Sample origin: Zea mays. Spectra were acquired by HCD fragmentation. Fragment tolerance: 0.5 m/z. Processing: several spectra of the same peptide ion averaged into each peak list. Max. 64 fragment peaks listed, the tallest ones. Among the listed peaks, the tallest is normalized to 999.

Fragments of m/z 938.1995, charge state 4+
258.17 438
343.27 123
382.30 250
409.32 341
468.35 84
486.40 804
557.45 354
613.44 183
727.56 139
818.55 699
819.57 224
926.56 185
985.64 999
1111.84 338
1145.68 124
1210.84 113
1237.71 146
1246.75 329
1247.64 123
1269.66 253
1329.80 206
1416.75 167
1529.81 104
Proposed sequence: MLHAC[Carbamidomethyl]LQATNEFINDLPDHTVSPC[Carbamidomethyl]PAPYAPELK
ID confidence: fairly confident, 90%
Molecular formula: C165H253N43O51S3
Bonds covered: 10 of 32
Residues the ladder does not order: M1-H3, A4-C5, L6-E11, I13-V21, S22-P23, P25-A26, P27-Y28, P30-K33
Assigned peaks:
m/z 486.40: y4
m/z 557.45: y5
m/z 409.32: y7^2
m/z 985.64: y9
m/z 1145.68: y10
m/z 1329.80: y12
m/z 382.30: b3
m/z 613.44: b5
m/z 1269.66: b11
m/z 1416.75: b12
m/z 468.35: y4-H2O
m/z 1529.81: b13 or y14